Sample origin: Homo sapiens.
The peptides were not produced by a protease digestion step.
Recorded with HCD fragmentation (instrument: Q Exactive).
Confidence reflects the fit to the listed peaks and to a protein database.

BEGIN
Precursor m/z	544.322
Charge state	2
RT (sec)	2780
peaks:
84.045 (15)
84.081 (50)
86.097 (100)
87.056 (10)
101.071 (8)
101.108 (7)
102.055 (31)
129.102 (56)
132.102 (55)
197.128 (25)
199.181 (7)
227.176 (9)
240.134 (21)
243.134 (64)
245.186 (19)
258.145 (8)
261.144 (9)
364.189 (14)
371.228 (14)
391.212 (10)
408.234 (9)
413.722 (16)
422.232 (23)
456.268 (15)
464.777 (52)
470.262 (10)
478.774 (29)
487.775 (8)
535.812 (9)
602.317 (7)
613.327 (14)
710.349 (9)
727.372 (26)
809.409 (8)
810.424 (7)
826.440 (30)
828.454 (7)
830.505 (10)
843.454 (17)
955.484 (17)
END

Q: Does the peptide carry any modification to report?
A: Nope.

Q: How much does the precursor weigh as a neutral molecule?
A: Result 1086.629 Da; calc: (m/z − 1.00728) × 2.

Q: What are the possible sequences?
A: KESEKQLLL (confidence 95%)

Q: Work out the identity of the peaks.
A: E-H2O immonium = 84.045, K-NH3 immonium = 84.081, L/I immonium = 86.097, Q immonium = 101.071, a1+ = 101.108, E immonium = 102.055, y1+ = 132.102, y2-H2O+ = 227.176, b2-H2O+ = 240.134, y2+ = 245.186, b2+ = 258.145, b7-NH3++ = 413.722, b7++ = 422.232, b8-NH3++ = 470.262, b8++ = 478.774, parent-NH3++ = 535.812, b5+ = 602.317, y7+ = 830.505, b7+ = 843.454

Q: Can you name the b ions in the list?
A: b2, b5, b7 and b8.